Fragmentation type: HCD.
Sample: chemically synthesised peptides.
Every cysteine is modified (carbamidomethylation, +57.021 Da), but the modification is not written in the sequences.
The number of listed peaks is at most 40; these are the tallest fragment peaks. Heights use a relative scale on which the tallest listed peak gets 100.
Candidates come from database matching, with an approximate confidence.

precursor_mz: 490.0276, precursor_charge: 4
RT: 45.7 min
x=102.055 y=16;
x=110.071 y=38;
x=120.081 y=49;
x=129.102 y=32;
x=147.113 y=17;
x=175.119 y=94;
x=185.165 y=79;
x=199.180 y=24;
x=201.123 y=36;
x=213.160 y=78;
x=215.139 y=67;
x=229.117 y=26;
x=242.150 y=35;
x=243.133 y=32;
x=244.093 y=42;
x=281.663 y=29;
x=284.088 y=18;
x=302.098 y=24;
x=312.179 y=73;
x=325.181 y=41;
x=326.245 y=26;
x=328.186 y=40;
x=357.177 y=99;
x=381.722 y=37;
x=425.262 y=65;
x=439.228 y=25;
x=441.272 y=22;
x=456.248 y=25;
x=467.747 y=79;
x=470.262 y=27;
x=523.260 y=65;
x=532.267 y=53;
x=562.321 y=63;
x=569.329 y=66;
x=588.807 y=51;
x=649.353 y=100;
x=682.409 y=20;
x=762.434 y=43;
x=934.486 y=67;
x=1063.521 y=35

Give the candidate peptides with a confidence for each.
VLIQDLVLEGDLSHIHR (prob. 99%)

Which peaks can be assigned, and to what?
649.353	y5+
357.177	internal IQD
175.119	y1+
185.165	a2+
467.747	y8++
213.160	b2+
312.179	y2+
934.486	y8+
215.139	internal LE-CO
569.329	b5+
425.262	y3+
523.260	y9-H2O++
562.321	y4+
532.267	y9++
588.807	y10++
762.434	y6+
244.093	internal QD
325.181	y5++
328.186	internal DLV
110.071	H immonium
381.722	y6++
201.123	internal LS
1063.521	y9+
242.150	internal IQ
243.133	internal LE
281.663	y4++
470.262	internal LIQD
326.245	b3+
229.117	internal DL
456.248	internal QDLV
302.098	internal EGD
441.272	internal DLVL
682.409	b6+
284.088	internal EGD-H2O
102.055	E immonium